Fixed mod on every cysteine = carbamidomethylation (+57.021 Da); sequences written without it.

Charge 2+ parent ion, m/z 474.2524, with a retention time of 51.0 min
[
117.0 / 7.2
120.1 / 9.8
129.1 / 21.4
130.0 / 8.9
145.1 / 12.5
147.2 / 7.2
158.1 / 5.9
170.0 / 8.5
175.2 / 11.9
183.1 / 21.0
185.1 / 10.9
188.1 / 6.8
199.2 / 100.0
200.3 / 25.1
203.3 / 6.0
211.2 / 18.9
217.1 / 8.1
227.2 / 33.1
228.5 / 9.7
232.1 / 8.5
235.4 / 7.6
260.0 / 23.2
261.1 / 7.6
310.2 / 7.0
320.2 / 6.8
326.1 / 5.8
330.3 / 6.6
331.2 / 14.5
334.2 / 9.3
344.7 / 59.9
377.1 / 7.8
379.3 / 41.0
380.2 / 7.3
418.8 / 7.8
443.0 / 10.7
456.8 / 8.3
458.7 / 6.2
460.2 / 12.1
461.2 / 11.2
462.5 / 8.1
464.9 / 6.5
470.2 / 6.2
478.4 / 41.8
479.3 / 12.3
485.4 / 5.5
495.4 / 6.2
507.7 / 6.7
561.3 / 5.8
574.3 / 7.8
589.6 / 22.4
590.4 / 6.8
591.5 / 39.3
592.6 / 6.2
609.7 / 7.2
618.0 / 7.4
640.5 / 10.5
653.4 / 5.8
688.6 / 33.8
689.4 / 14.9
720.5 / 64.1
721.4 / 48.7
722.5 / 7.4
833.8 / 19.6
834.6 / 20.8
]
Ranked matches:
- SGDPLVFGR [99%]
Mods: none
Calculated monoisotopic mass: 946.4872 Da
Error: +3.2 ppm
Intensity explained: 33%
Bonds covered: 6 of 8
Precursor neutral mass: 946.490 Da
Peak identities:
- 175.2: y1
- 379.3: y3
- 478.4: y4
- 591.5: y5
- 688.6: y6
- 344.7: y6²⁺
- 145.1: b2
- 260.0: b3
- 470.2: b5
- 158.1: y1-NH3
- 117.0: a2
- 232.1: y2 or a3
- 120.1: Imm-F
- 380.2: y3 iso1
- 479.3: y4 iso1
- 592.6: y5 iso1
- 689.4: y6 iso1

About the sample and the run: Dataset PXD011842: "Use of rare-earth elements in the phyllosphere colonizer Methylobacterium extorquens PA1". The material is from Methylorubrum extorquens PA1. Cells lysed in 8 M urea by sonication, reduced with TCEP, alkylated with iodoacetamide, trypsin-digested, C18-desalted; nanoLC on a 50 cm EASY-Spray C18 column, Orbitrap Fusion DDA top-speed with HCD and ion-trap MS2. The sample: strain: PA1; material: bacterial cells. Peptides were produced with trypsin as the protease. The mass spectrometer used was Orbitrap Fusion, with HCD as the fragmentation method. Expect fragment mass errors of up to 0.5 m/z.